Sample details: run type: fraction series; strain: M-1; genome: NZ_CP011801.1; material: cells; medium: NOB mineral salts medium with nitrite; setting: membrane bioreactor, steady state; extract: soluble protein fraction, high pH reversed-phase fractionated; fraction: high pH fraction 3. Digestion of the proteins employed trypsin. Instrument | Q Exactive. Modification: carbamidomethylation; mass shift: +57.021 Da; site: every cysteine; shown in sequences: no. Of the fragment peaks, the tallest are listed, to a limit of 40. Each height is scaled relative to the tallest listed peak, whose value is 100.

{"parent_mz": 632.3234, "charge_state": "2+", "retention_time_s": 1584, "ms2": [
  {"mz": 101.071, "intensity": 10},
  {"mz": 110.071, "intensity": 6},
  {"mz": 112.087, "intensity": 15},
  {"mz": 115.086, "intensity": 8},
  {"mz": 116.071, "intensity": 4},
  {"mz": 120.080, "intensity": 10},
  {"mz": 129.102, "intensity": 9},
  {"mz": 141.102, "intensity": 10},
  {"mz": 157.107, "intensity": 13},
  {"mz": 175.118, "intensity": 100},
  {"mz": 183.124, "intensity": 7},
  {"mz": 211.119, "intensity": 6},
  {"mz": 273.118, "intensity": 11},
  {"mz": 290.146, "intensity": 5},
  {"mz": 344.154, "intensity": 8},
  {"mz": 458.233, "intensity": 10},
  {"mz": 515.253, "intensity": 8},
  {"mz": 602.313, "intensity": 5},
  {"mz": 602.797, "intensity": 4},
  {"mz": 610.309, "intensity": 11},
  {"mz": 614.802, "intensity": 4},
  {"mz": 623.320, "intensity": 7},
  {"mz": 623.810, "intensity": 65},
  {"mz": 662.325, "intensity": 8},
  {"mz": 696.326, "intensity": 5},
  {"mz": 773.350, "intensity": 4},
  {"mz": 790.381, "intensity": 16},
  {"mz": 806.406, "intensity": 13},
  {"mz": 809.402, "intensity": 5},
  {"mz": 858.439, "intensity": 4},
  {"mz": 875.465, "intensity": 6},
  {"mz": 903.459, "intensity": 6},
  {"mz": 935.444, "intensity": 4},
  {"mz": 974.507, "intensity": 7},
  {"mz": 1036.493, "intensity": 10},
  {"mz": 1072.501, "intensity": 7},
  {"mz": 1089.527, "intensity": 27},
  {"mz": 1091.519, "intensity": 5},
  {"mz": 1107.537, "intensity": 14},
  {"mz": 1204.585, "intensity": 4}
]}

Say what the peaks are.
175.118 is y1+ +R, 290.146 is y2+ +D, 602.313 is y5+ +QIA, 806.406 is y7+ +GF, 935.444 is y8+ +E, 1036.493 is y9+ +T, 1107.537 is y10+ +A, 458.233 is b4+, 515.253 is b5+ +G, 662.325 is b6+ +F, 790.381 is b7+ +Q, 903.459 is b8+ +I, 974.507 is b9+ +A, 1089.527 is b10+ +D, 157.107 is y1-H2O+, 273.118 is y2-NH3+, 344.154 is y3-NH3+, 211.119 is b2-NH3+, 773.350 is b7-NH3+, 1072.501 is b10-NH3+, 875.465 is a8+, 623.320 is prec-H2O++, 623.810 is prec-NH3++, 101.071 is Imm-Q, 112.087 is Imm-R-NH3, 120.080 is Imm-F

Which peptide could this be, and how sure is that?
RATEGFQIADR (99%)